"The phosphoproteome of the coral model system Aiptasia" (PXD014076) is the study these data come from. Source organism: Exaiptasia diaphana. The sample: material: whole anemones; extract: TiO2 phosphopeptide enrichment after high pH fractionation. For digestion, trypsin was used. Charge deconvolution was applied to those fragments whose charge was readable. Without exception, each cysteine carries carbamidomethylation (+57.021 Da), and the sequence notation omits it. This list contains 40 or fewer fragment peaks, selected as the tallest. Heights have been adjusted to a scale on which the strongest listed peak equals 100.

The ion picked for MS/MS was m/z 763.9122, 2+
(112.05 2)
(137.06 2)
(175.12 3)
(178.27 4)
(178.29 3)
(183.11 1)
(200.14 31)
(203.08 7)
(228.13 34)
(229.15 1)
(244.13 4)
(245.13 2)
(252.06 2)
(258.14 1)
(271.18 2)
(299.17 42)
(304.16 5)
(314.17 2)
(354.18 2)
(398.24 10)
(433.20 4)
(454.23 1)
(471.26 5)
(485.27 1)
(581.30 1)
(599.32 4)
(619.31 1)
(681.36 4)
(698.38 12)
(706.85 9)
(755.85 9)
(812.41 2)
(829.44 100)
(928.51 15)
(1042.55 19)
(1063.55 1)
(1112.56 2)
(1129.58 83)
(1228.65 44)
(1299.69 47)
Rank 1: NIAVSNVPLSVEER
Conf.: 0.99
Alternative assignments: nothing close
Modifications: none
Formula: C65H111N19O23
Calculated mass: 1525.8100 Da
Source protein: 14-3-3 domain-containing protein (A0A913Y920)
Residues: 29-42
Neutral mass: 1525.810 Da
Interpreted peaks:
(112.05 2) [unassigned]
(137.06 2) [unassigned]
(175.12 3) [y1]
(178.27 4) [unassigned]
(178.29 3) [unassigned]
(183.11 1) [unassigned]
(200.14 31) [a2]
(203.08 7) [unassigned]
(228.13 34) [b2]
(229.15 1) [unassigned]
(244.13 4) [unassigned]
(245.13 2) [unassigned]
(252.06 2) [unassigned]
(258.14 1) [int(AVS)]
(271.18 2) [a3]
(299.17 42) [b3]
(304.16 5) [y2]
(314.17 2) [unassigned]
(354.18 2) [unassigned]
(398.24 10) [b4]
(433.20 4) [y3]
(454.23 1) [unassigned]
(471.26 5) [unassigned]
(485.27 1) [b5]
(581.30 1) [b6-H2O]
(599.32 4) [b6]
(619.31 1) [y5]
(681.36 4) [b7-NH3]
(698.38 12) [b7]
(706.85 9) [unassigned]
(755.85 9) [unassigned]
(812.41 2) [y7-NH3]
(829.44 100) [y7]
(928.51 15) [y8]
(1042.55 19) [y9]
(1063.55 1) [unassigned]
(1112.56 2) [y10-NH3]
(1129.58 83) [y10]
(1228.65 44) [y11]
(1299.69 47) [y12]